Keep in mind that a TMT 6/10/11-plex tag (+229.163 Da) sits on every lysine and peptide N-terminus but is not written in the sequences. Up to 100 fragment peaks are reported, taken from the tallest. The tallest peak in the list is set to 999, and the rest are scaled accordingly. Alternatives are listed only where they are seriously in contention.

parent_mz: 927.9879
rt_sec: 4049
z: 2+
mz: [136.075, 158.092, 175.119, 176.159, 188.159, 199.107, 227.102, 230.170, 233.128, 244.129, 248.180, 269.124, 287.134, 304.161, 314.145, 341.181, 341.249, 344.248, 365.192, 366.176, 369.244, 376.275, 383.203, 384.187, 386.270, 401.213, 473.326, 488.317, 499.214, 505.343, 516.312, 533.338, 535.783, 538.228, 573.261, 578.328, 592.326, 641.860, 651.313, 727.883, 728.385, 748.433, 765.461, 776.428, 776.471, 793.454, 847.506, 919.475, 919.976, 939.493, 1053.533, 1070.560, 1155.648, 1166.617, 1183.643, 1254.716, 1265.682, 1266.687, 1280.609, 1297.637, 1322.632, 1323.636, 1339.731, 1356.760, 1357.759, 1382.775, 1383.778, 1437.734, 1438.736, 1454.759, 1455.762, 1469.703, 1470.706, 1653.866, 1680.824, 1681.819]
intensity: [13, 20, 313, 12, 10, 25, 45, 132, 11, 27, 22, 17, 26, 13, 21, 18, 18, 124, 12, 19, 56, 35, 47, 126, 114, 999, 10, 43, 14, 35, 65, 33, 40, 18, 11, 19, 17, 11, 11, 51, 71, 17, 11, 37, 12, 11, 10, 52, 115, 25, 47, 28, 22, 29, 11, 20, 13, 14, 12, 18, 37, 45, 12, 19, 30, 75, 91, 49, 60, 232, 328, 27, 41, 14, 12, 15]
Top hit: RFPYYNIVGDPER (confidence 0.99)
Modified residues: only the fixed ones
Elemental formula: C83[13C]4H128N21[15N]O23
Calculated mass: 1853.9627 Da
Mass error: -0.8 ppm
Explained intensity: 78%
Bond coverage: 10 of 12
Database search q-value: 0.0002
Precursor neutral mass: 1853.961 Da
Stretches of unproven order: P3-Y4, Y5-N6
Annotated peaks:
y1 +R	175.119
y2 +E	304.161
y3 +P	401.213
y5 +GD	573.261
y11	1322.632
y12 +F	1469.703
b1 +R	386.270
b2 +F	533.338
b4 +PY	793.454
b6 +YN	1070.560
b6 2+	535.783
b7 +I	1183.643
b7 2+	592.326
b8 2+ +V	641.860
b9 +G	1339.731
b10 +D	1454.759
b10 2+	727.883
y1-NH3	158.092
y2-NH3	287.134
y3-H2O	383.203
y3-NH3	384.187
y4-NH3	499.214
b2-NH3	516.312
b4-NH3	776.428
b5-NH3	939.493
b6-NH3	1053.533
b7-NH3	1166.617
b8-NH3	1265.682
b10-NH3	1437.734
a2	505.343
a4	765.461
a7	1155.648
parent-NH3 2+	919.475
internal PE-CO	199.107
internal PE	227.102
internal PYYN	538.228
internal PYYNI	651.313
immonium Y	136.075
cleaved tag	230.170
b10 2+ isotope	728.385
b8-NH3 isotope	1266.687
y11 isotope	1323.636
b10-NH3 isotope	1438.736
b10 isotope	1455.762
y12 isotope	1470.706

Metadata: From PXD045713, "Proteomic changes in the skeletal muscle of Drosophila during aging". Taxonomy: Drosophila melanogaster. Sample conditions: run type: fraction series; strain: w1118; material: thorax (skeletal muscle), male; mixed conditions: age 1 week and 8 weeks; fraction: 1. Protease used: trypsin. Instrument: Orbitrap Fusion (fragmentation by HCD).